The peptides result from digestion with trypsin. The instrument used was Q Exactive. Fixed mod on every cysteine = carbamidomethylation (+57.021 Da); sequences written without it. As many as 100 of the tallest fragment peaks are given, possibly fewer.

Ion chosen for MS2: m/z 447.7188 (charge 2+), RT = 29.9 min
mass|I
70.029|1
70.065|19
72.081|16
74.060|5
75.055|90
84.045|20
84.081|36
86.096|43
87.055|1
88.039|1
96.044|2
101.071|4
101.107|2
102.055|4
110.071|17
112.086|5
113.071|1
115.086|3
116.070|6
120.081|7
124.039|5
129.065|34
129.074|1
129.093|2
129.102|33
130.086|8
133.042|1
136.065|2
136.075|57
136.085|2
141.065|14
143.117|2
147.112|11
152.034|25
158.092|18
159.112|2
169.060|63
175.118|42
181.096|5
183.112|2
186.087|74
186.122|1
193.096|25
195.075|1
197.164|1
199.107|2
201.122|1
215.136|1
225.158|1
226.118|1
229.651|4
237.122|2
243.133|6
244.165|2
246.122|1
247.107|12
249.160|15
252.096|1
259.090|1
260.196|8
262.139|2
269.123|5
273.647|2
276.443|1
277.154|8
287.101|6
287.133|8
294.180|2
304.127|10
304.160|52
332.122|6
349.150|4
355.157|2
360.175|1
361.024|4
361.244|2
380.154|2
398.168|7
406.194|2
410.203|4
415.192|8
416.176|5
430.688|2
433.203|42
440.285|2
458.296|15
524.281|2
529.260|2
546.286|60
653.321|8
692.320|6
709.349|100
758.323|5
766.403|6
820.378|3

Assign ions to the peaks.
ion	m/z
y1 +R	175.118
y2 +E	304.160
y3 +E	433.203
y4 +L	546.286
y4(2+)	273.647
y5 +Y	709.349
b2 +GQ	186.087
b3 +Y	349.150
y2-17	287.133
y3-18	415.192
y3-17	416.176
y4-17	529.260
y5-17	692.320
y6-17	820.378
y6-18(2+)	410.203
b2-17	169.060
b3-17	332.122
a2	158.092
internal LE-28	215.136
internal LE	243.133
internal YL-28	249.160
internal EE	259.090
internal YL	277.154
internal YLE	406.194
imm(E-18)	84.045
imm(L/I)	86.096
imm(Q)	101.071
imm(E)	102.055
imm(R-17)	112.086
imm(Y)	136.075

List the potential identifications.
- GQYLEER (prob. 99%)

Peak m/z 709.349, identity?
mz=709.349; ion=y5; description=the last 5 residues (YLEER), charge 1+

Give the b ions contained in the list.
b2 and b3.